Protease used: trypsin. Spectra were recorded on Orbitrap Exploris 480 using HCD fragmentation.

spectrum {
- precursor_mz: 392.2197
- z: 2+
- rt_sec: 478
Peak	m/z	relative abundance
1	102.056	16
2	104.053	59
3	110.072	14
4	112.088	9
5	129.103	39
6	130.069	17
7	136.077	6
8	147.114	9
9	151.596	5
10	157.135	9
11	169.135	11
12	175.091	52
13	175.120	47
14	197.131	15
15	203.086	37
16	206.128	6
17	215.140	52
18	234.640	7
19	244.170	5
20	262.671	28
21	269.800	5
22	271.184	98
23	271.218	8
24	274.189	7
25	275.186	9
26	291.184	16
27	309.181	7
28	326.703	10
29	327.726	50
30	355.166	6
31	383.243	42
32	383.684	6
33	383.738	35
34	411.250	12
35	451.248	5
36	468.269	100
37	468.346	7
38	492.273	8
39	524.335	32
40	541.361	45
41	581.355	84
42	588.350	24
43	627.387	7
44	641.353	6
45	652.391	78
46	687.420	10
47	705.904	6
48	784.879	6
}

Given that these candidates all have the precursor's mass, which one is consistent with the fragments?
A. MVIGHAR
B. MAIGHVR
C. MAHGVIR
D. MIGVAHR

B, peptide MAIGHVR. The counts of b and y ions that match are 3 for A, 10 for B, 6 for C and 3 for D.

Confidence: 0.99
Annotation: y1+ = 175.12 | y2+ = 274.19 | y3+ = 411.25 | y4+ = 468.27 | y4++ = 234.64 | y5+ = 581.36 | y5++ = 291.18 | y6+ = 652.39 | y6++ = 326.70 | b2+ = 203.09 | y4-NH3+ = 451.25 | a2+ = 175.09 | immonium M = 104.05 | immonium H = 110.07 | immonium R-NH3 = 112.09